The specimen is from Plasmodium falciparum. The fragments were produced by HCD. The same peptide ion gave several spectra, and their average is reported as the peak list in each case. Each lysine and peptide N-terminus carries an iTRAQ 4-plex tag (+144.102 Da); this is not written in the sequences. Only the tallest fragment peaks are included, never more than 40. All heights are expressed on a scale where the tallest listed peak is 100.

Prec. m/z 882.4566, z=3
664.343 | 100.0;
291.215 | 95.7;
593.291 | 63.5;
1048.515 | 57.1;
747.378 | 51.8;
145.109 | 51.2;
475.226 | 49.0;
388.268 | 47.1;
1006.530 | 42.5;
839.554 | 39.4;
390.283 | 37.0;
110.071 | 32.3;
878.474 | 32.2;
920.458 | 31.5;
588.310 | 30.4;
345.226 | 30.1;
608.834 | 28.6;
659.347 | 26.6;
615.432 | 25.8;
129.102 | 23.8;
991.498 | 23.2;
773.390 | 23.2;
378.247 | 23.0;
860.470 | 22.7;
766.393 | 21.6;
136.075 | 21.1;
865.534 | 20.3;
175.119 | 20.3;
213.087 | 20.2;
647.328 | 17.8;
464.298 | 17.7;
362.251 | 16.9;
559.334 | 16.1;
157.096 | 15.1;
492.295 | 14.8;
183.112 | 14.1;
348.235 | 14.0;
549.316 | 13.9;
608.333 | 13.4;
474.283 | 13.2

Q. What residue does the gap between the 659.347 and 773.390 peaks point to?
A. The residue mass of asparagine (N) is 114.043, which matches the gap of 114.043.

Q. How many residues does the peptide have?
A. The peptide has 24 residues.

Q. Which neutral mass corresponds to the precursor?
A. Neutral mass: 2644.348 Da; formula: (m/z − 1.00728) × 3.

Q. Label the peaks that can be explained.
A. y1 = 175.119; y5 = 475.226; y6 = 588.310; y7 = 659.347; y8 = 773.390; y9 = 920.458; y10 = 991.498; y11 = 1048.515; y12 2+ = 593.291; b2 = 345.226; b3 = 492.295; b4 = 549.316; b5 = 664.343; b7 = 878.474; b8 = 1006.530; b3-H2O = 474.283; b6-H2O = 747.378; b7-H2O = 860.470; a3 = 464.298; immonium H = 110.071; whole tag = 145.109

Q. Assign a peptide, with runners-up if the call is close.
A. LSFGDTLQVQNIHGAFNALGGADR, 0.99

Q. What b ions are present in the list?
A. b2, b3, b4, b5, b7 and b8.

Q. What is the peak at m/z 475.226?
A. Ion y5 is the peak at m/z 475.226: the last 5 residues (GGADR), charge 1+.

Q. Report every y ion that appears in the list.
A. y1, y5, y6, y7, y8, y9, y10, y11 and y12.